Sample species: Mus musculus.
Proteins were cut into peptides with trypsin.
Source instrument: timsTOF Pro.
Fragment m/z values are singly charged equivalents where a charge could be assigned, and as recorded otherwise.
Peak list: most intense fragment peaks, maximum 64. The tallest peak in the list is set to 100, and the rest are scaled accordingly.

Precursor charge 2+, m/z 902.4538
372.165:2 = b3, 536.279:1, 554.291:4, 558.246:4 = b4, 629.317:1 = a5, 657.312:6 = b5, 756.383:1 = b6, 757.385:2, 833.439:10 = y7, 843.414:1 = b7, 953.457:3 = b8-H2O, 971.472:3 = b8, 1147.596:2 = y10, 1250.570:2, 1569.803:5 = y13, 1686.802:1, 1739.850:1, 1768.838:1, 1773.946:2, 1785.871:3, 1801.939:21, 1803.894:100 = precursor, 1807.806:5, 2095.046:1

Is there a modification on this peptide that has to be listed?
The answer is no.

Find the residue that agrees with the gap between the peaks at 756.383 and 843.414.
It works out to 87.031, which fits serine (S) (residue mass 87.032).

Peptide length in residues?
It contains 15 residues.

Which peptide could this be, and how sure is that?
#1 YAHWVVSQPPDTYLK | 0.99

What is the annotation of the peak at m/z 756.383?
Peak at m/z 756.383, assigned b6: the first 6 residues (YAHWVV), charge 1+.